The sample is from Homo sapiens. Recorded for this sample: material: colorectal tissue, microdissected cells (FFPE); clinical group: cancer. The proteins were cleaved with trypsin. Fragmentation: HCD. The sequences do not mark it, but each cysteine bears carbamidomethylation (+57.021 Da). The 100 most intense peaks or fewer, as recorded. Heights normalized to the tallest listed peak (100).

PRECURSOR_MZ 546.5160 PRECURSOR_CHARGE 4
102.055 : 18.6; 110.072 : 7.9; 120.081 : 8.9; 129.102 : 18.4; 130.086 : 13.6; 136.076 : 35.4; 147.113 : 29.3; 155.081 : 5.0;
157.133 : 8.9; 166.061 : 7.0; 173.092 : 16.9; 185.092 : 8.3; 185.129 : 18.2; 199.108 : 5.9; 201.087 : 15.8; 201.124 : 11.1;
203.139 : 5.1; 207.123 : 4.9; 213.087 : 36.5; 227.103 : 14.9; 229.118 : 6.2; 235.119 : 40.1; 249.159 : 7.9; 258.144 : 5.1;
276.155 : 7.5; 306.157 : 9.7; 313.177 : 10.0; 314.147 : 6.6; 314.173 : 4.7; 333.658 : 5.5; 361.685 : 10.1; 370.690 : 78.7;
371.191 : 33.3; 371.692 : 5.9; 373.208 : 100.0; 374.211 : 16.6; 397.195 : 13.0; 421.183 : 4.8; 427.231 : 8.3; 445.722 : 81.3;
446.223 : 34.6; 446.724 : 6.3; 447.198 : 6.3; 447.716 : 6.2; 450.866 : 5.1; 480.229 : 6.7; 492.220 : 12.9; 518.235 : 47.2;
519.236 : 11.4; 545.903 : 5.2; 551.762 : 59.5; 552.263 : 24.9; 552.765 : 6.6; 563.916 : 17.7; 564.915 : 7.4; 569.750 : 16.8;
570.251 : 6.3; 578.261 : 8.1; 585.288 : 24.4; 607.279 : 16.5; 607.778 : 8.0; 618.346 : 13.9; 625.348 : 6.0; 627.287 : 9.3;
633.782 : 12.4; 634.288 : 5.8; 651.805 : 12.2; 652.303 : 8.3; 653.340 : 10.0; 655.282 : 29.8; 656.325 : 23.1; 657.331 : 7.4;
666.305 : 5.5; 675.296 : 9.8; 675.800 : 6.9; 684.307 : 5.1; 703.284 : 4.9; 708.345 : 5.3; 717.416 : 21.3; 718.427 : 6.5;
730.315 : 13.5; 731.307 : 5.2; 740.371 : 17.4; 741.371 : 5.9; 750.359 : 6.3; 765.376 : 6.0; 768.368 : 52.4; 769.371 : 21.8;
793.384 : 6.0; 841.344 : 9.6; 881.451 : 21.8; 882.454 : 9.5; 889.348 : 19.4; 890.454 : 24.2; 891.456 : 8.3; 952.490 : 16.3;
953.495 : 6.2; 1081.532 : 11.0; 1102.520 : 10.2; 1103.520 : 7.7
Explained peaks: y1 (147.11), y2 (276.16), y3 (373.21), y5 (585.29), y6 (656.33), y7 (793.38), y7^2 (397.20), y8^2 (445.72), y10 (1102.52), y10^2 (551.76), y12^2 (651.81), y13^2 (708.35), b4 (492.22), b5 (655.28), b6 (768.37), b7 (881.45), b8 (952.49), b9 (1081.53), y1-H2O (129.10), y1-NH3 (130.09), y2-H2O (258.14), y11-H2O^2 (607.28), b6-H2O (750.36), a5 (627.29), a6 (740.37), internal LA-CO (157.13), internal AE-CO (173.09), internal PD-CO (185.09), internal LA (185.13), internal EP-CO (199.11), internal AE (201.09), internal PH-CO (207.12), internal PD (213.09), internal EP (227.10), internal PH (235.12), internal PHA (306.16), internal LAE (314.17), internal DPHA (421.18), internal PDPH (447.20), internal PDPHA (518.24), imm E (102.06), imm H (110.07), imm Y (136.08), y3 iso1 (374.21), y8^2 iso1 (446.22), y8^2 iso2 (446.72), internal PDPHA iso1 (519.24), y10^2 iso1 (552.26), y10^2 iso2 (552.77), y11-H2O^2 iso1 (607.78), y12^2 iso1 (652.30), y6 iso1 (657.33), a6 iso1 (741.37), b6 iso1 (769.37), b7 iso1 (882.45), b8 iso1 (953.50), y10 iso1 (1103.52)
Hits:
  DGYRYILAEPDPHAPDPEK, 0.99
Monoisotopic mass: 2182.0331 Da | Precursor error: +0.8 ppm | Cleavages seen: 13 of 18 | Protein: Set1/Ash2 histone methyltransferase complex subunit ASH2 (ASH2L, Q9UBL3) | Neutral mass: 2182.035 Da | Stretches of unproven order: D1-R4, P10-D11, P15-D16